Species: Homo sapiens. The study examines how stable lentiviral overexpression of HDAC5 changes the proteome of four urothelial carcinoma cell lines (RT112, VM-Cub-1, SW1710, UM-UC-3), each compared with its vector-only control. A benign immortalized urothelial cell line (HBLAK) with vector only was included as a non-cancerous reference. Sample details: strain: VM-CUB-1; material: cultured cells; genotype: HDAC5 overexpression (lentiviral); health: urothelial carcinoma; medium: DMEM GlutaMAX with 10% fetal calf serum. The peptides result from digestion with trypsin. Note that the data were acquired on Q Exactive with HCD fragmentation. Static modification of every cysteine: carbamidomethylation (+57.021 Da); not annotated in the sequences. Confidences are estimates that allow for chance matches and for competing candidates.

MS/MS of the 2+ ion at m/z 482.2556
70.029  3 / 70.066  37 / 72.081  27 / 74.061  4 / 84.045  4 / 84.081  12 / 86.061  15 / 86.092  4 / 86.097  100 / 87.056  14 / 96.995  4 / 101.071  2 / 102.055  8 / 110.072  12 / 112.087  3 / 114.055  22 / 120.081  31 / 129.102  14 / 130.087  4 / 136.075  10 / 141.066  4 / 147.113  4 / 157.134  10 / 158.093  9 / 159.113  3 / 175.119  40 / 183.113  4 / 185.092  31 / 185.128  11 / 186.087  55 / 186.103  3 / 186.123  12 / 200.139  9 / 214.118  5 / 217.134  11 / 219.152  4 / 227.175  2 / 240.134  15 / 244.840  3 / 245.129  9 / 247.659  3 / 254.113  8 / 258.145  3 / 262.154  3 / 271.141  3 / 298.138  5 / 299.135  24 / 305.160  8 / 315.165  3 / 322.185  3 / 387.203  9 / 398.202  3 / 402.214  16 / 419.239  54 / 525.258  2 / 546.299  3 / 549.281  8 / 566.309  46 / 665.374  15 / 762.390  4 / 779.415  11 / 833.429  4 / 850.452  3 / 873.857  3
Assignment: [Acetyl]-AANVFPFR (prob. 0.99)
Modifications: acetylation on the N-terminus; Formula: C46H66N12O11; Intensity explained: 64%; Cleavages seen: 7 of 7; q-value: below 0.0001; Protein match: Actin-related protein 5 (ACTR5, Q9H9F9); Position in protein: 2-9; Organism: Homo sapiens; Measured neutral mass: 962.497 Da
Explained peaks: 186.087 internal-AN, 419.239 y3+, 566.309 y4+, 175.119 y1+, 70.066 imm P, 120.081 imm F, 185.092 b2+, 72.081 imm V, 299.135 b3+, 114.055 b1+, 402.214 y3-NH3+, 86.061 a1+, 665.374 y5+, 87.056 imm N, 186.123 internal-NV-CO, 779.415 y6+, 217.134 internal-FP-CO, 245.129 internal-FP, 158.093 y1-NH3+, 305.160 y2-NH3+, 549.281 y4-NH3+, 214.118 internal-NV, 762.390 y6-NH3+, 833.429 y7-NH3+, 322.185 y2+, 112.087 imm R-NH3, 398.202 b4+, 850.452 y7+, 271.141 a3+